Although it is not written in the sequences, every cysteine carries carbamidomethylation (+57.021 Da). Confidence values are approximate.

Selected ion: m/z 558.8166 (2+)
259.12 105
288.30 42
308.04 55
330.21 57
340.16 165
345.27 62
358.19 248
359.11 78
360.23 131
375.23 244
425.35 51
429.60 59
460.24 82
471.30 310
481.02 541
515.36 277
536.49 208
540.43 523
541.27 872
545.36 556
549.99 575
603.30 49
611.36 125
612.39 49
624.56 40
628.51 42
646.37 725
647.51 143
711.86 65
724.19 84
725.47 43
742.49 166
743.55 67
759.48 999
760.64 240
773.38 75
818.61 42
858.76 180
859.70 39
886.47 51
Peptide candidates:
1. (ac)-TDVLTGLSIR: 65%
2. anything else: 35%
Precursor neutral mass: 1115.619 Da
Identified fragments:
259.12	b2
288.30	y2
330.21	a3
340.16	b3-H2O
358.19	b3
359.11	b3 isotope
375.23	y3
471.30	b4
545.36	y5
549.99	precursor-H2O(2+)
611.36	b6-H2O
612.39	b6-H2O isotope
628.51	y6-H2O
646.37	y6
647.51	y6 isotope
742.49	b7 or y7-NH3
759.48	y7
760.64	y7 isotope
858.76	y8
859.70	y8 isotope

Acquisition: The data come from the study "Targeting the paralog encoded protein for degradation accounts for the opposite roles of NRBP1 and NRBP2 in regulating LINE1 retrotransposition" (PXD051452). Sampled organism(s): Homo sapiens. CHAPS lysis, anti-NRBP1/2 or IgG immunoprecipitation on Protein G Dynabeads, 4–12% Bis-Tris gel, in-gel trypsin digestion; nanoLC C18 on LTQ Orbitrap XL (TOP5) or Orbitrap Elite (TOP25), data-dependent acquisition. Sample conditions: strain: MCF-7; material: cells; extract: immunoprecipitate, in-gel trypsin digest. Proteins were proteolysed with trypsin. Fragment masses are of low resolution, good to about 0.5 m/z.